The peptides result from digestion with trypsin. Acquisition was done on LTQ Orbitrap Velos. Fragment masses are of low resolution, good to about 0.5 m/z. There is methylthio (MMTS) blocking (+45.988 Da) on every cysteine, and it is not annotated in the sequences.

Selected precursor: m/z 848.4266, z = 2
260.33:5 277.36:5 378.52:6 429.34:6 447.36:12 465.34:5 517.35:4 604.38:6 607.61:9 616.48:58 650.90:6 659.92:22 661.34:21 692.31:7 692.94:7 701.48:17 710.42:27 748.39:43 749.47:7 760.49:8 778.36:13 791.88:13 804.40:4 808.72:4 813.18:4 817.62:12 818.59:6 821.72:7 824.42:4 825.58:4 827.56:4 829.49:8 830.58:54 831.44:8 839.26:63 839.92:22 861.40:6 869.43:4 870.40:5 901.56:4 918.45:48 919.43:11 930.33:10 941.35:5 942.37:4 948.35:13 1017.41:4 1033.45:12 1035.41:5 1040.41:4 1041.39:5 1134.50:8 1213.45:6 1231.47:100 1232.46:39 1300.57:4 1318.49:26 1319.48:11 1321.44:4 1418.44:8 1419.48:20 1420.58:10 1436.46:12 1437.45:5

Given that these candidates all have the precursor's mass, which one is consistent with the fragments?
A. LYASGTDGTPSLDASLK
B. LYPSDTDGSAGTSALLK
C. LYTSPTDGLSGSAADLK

Which one? C, LYTSPTDGLSGSAADLK. Tally of matched b and y ions: 7 for A, 8 for B and 24 for C.

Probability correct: 99%
Ions assigned: 604.38 [y6] | 661.34 [y7] | 748.39 [y8] | 861.40 [y9] | 918.45 [y10] | 1033.45 [y11] | 1134.50 [y12] | 1231.47 [y13] | 616.48 [y13^2+] | 1318.49 [y14] | 659.92 [y14^2+] | 1419.48 [y15] | 710.42 [y15^2+] | 791.88 [y16^2+] | 465.34 [b4] | 778.36 [b7] | 948.35 [b9] | 1035.41 [b10] | 1321.44 [b14] | 1436.46 [b15] | 1213.45 [y13-H2O] | 1300.57 [y14-H2O] | 701.48 [y15-H2O^2+] | 447.36 [b4-H2O] | 930.33 [b9-H2O] | 1017.41 [b10-H2O] | 1418.44 [b15-H2O] | 839.26 [p-H2O^2+] | 749.47 [y8 isotope] | 919.43 [y10 isotope] | 1232.46 [y13 isotope] | 1319.48 [y14 isotope] | 1420.58 [y15 isotope] | 1437.45 [b15 isotope]